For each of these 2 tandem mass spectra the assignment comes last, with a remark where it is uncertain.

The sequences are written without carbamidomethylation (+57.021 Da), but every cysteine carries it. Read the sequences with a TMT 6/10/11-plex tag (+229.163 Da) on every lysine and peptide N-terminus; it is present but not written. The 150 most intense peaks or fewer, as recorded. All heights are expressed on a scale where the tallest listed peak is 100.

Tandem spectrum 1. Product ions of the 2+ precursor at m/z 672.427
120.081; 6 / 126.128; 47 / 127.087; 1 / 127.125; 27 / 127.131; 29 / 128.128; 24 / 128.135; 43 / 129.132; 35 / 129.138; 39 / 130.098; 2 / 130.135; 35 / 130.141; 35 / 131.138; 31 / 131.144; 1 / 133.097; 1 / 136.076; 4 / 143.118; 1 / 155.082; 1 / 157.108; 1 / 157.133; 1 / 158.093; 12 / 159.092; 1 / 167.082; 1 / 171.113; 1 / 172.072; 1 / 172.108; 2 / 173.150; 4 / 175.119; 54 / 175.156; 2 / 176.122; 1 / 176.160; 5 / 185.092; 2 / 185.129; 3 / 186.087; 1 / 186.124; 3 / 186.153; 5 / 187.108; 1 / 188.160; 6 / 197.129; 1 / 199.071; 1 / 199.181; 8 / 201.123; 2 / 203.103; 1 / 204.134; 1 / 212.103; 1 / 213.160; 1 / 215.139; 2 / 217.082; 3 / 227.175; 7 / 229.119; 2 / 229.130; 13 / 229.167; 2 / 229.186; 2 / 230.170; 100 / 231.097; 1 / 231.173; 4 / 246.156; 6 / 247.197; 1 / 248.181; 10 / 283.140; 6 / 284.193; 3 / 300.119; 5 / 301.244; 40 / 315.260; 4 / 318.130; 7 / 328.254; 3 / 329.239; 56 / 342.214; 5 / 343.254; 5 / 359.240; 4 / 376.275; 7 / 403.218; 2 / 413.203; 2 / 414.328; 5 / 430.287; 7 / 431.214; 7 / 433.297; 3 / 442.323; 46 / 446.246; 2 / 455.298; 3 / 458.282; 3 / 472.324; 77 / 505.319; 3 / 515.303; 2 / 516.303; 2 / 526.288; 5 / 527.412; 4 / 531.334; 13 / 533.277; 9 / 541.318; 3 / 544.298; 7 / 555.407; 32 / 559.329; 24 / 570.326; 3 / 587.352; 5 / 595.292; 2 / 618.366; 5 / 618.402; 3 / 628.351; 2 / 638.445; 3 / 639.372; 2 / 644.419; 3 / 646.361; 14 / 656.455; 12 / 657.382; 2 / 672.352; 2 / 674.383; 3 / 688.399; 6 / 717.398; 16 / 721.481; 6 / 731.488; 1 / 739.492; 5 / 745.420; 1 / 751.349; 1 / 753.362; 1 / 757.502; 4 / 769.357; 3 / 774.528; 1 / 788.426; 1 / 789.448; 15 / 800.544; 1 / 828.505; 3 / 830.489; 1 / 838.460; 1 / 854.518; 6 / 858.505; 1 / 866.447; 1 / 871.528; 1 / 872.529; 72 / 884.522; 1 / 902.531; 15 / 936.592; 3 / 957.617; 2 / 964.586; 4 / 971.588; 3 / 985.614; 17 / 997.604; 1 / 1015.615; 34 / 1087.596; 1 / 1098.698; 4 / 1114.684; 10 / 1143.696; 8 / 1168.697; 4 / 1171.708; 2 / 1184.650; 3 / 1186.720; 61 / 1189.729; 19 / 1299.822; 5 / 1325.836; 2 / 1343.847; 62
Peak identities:
y1 175.12
y2 246.16
y3 359.24
y4 472.32
y5 587.35
y6 688.40
y7 789.45
y8 902.53
y9 1015.62
b1 329.24
b2 442.32
b3 555.41
b4 656.46
b5 757.50
b6 872.53
b7 985.61
b8 1098.70
y1-H2O 157.11
y1-NH3 158.09
y2-NH3 229.13
y3-NH3 342.21
y4-NH3 455.30
y5-NH3 570.33
y8-H2O 884.52
y9-H2O 997.60
b4-H2O 638.45
b5-H2O 739.49
b6-H2O 854.52
a1 301.24
a2 414.33
a3 527.41
a7 957.62
prec 1343.85
int. LA-CO 157.13
int. TT-H2O 185.09
int. LA 185.13
int. IT-H2O 197.13
int. TD-H2O 199.07
int. LI-CO 199.18
int. DI-CO 201.12
int. TT 203.10
int. IT 215.14
int. TD 217.08
int. LI 227.18
int. DI 229.12
int. TTD-H2O 300.12
int. TTD 318.13
int. ITTD 431.21
whole tag 230.17
reporter ion 126.13
reporter ion 127.13
reporter ion 127.13
reporter ion 128.13
reporter ion 128.14
reporter ion 129.13
reporter ion 129.14
reporter ion 130.14
reporter ion 130.14
reporter ion 131.14
reporter ion 131.14
y1 iso1 176.12
whole tag iso1 231.17
Leading candidate: VLITTDILAR (prob. 0.50) or VLITTDLLAR (prob. 0.50)
Mass alone cannot separate the I and L versions.

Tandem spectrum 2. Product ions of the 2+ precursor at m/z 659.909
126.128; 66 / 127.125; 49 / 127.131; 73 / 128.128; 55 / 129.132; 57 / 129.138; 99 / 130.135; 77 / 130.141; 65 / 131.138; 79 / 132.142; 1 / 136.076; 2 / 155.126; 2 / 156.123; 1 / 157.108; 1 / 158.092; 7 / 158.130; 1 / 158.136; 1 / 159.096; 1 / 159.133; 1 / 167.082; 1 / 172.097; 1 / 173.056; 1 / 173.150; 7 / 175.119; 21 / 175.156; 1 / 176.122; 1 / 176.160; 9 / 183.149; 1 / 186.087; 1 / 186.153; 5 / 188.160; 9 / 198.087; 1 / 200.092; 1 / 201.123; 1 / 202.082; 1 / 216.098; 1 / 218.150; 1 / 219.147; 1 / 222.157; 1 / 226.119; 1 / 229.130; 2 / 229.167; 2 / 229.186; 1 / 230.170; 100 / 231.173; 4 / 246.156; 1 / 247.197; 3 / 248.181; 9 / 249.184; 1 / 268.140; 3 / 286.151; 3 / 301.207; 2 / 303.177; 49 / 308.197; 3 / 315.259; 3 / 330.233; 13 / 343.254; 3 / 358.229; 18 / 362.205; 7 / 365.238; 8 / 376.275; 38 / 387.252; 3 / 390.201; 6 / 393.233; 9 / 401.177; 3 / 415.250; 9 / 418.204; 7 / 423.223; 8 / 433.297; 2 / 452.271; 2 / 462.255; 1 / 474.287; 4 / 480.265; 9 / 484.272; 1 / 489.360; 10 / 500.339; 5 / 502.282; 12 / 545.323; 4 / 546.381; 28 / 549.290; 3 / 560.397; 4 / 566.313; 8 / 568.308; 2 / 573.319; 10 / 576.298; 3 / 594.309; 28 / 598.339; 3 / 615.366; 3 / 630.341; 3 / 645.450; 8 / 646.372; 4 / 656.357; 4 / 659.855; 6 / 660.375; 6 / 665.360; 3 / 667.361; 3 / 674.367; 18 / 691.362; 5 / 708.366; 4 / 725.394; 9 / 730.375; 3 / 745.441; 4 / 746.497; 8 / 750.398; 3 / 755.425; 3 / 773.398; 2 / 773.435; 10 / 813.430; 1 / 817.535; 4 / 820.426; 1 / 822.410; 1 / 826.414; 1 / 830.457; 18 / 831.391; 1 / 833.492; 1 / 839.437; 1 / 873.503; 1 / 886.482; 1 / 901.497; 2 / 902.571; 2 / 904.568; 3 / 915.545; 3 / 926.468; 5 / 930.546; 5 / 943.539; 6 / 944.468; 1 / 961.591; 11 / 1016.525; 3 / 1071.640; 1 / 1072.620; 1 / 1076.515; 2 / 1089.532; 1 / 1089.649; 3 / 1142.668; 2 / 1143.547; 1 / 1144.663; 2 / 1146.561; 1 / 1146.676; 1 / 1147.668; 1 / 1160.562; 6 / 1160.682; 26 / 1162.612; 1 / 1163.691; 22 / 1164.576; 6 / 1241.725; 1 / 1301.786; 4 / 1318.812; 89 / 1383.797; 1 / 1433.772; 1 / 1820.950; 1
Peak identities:
y1 376.28
y2 489.36
y3 546.38
y4 645.45
y5 746.50
y6 817.54
y7 904.57
y8 961.59
b1 358.23
b2 415.25
b3 502.28
b4 573.32
b5 674.37
b6 773.44
b7 830.46
b8 943.54
y5-NH3^2 365.24
b3-H2O 484.27
b5-H2O 656.36
b6-H2O 755.43
b7-NH3 813.43
a1 330.23
a2 387.25
a3 474.29
a4 545.32
a5 646.37
a6 745.44
a8 915.55
prec 1318.81
int. GSA-H2O 198.09
int. GSA 216.10
whole tag 230.17
reporter ion 126.13
reporter ion 127.13
reporter ion 127.13
reporter ion 128.13
reporter ion 129.13
reporter ion 129.14
reporter ion 130.14
reporter ion 130.14
reporter ion 131.14
reporter ion iso1 132.14
whole tag iso1 231.17
Leading candidate: QGSATVGIK (prob. 0.50) or QGSATVGLK (prob. 0.50)
Mass alone cannot separate the I and L versions.

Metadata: Whole animals (pooled for small species); reduction with TCEP, alkylation with IAA, trypsin digestion and TMT 10-plex labelling on SP3 beads; nano-UPLC C18 150-min gradient, chip-based ESI, Q Exactive HCD. Conditions of this sample: organism: Eulimnogammarus cyaneus; material: whole body; mixed conditions: heat shock (24.6 °C, 24 h), control 6 °C before and after exposition, pooled reference. For digestion, trypsin was used. Which instrument? Q Exactive. Multiply charged fragments may be listed at their singly charged m/z, since the data were charge-deconvoluted.